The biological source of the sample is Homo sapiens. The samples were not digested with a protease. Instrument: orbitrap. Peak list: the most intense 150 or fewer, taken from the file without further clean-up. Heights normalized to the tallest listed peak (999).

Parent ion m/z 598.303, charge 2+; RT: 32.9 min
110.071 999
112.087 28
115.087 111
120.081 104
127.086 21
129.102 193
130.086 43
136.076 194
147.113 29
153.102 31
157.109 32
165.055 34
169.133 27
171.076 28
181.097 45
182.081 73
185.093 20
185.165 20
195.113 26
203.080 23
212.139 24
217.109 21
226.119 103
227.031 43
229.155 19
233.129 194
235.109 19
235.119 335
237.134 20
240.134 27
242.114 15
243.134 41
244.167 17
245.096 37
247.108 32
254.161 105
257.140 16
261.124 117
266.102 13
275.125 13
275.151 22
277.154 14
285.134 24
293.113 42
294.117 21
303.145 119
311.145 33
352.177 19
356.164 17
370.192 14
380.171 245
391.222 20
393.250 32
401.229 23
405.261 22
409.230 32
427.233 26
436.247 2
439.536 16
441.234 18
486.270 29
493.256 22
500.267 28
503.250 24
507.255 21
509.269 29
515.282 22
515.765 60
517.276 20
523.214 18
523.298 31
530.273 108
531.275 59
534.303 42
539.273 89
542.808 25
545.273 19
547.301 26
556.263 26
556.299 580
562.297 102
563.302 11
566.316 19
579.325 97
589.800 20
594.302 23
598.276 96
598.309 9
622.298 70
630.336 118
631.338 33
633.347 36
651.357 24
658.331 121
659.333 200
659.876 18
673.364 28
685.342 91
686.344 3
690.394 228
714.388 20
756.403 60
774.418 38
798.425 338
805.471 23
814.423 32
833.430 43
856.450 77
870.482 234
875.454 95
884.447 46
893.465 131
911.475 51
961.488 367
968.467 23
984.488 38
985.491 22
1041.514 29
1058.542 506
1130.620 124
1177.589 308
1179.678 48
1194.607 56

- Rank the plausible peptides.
  * HPYLEPRHF: near certain, 99%

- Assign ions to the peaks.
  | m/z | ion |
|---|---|
| 110.071 | H immonium |
| 112.087 | R-NH3 immonium |
| 120.081 | F immonium |
| 136.076 | Y immonium |
| 217.109 | b2-H2O |
| 233.129 | internal-PY-CO |
| 235.119 | b2 |
| 243.134 | internal-LE |
| 254.161 | internal-PR |
| 261.124 | internal-PY |
| 277.154 | internal-YL |
| 285.134 | y2-H2O |
| 303.145 | y2 |
| 380.171 | b3-H2O |
| 391.222 | internal-PRH |
| 441.234 | y3-H2O |
| 493.256 | b4-H2O |
| 503.250 | internal-PYLE |
| 507.255 | b8-NH3²⁺ |
| 515.765 | b8²⁺ |
| 539.273 | y4-NH3 |
| 556.299 | y4 |
| 622.298 | b5-H2O |
| 685.342 | y5 |
| 686.344 | y5 13C |
| 756.403 | internal-PYLEPR |
| 798.425 | y6 |
| 875.454 | b7-H2O |
| 893.465 | b7 |
| 961.488 | y7 |
| 1041.514 | y8-NH3 |
| 1058.542 | y8 |